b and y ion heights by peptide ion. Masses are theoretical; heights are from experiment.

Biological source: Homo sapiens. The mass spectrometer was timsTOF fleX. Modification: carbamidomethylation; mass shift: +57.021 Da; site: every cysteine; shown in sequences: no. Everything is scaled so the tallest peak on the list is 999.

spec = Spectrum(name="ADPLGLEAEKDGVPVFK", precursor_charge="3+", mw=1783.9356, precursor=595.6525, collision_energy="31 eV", data=[(454.23,609,"b5"),(648.33,670,"b13²⁺"),(696.36,853,"b7"),(751.42,122,"y14²⁺"),(761.42,536,"y7"),(767.39,426,"b8"),(799.94,134,"y15²⁺"),(857.46,658,"y16²⁺"),(889.51,585,"y8"),(896.44,439,"b9"),(1018.56,999,"y9"),(1089.59,146,"y10")])

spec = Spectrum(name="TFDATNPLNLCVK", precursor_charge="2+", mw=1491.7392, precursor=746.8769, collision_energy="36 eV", data=[(747.33,999,"b7"),(843.48,707,"y7"),(860.41,169,"b8"),(957.52,953,"y8"),(974.46,599,"b9"),(1058.57,876,"y9"),(1129.60,200,"y10")])

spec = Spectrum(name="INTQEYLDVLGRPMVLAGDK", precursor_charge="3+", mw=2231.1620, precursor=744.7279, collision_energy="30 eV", data=[(862.43,271,"b7"),(888.47,445,"y16²⁺"),(952.50,500,"y17²⁺"),(977.46,271,"b8"),(986.02,652,"b18²⁺"),(1003.02,999,"y18²⁺"),(1060.05,304,"y19²⁺")])

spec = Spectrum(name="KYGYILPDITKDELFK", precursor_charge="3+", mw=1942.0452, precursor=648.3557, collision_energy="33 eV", data=[(880.48,262,"y7"),(898.98,699,"b15²⁺"),(907.98,512,"y15²⁺"),(950.50,599,"b8"),(993.56,262,"y8"),(1063.58,662,"b9"),(1108.59,999,"y9"),(1164.63,749,"b10"),(1205.64,275,"y10")])

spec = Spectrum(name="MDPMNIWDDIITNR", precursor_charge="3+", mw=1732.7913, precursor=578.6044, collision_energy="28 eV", data=[(744.37,551,"y12²⁺"),(846.43,310,"y7"),(1003.40,999,"b8"),(1032.51,310,"y8"),(1118.43,241,"b9")])

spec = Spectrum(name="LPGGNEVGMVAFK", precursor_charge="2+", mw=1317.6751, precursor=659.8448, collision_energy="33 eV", data=[(855.40,768,"b9"),(880.46,536,"y8"),(954.47,305,"b10"),(994.50,105,"y9"),(1025.51,999,"b11"),(1051.52,715,"y10"),(1108.55,484,"y11"),(1172.58,116,"b12"),(1205.60,294,"y12")])

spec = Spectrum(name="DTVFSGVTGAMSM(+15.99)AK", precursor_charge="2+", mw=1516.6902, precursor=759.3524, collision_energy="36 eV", data=[(654.29,556,"y6"),(706.34,295,"b7"),(711.32,573,"y7"),(812.36,87,"y8"),(911.43,487,"y9"),(935.45,104,"b10"),(968.45,712,"y10"),(1055.49,999,"y11"),(1066.49,434,"b11"),(1153.52,113,"b12"),(1202.55,374,"y12")])

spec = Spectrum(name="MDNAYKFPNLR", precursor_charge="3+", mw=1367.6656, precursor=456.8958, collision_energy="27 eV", data=[(595.22,505,"b5"),(619.32,999,"y10²⁺"),(870.38,582,"b7"),(937.53,538,"y7"),(1008.56,285,"y8")])

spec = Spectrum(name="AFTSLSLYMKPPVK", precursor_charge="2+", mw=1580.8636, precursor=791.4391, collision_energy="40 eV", data=[(862.49,999,"y7"),(883.46,684,"b8"),(975.57,481,"y8"),(1062.60,906,"y9"),(1175.69,980,"y10")])

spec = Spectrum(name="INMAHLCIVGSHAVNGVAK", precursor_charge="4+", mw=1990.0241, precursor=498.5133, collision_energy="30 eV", data=[(795.45,767,"y8"),(809.40,963,"b15²⁺"),(882.48,999,"y9"),(939.48,856,"y18²⁺"),(939.50,321,"y10"),(1038.57,820,"y11")])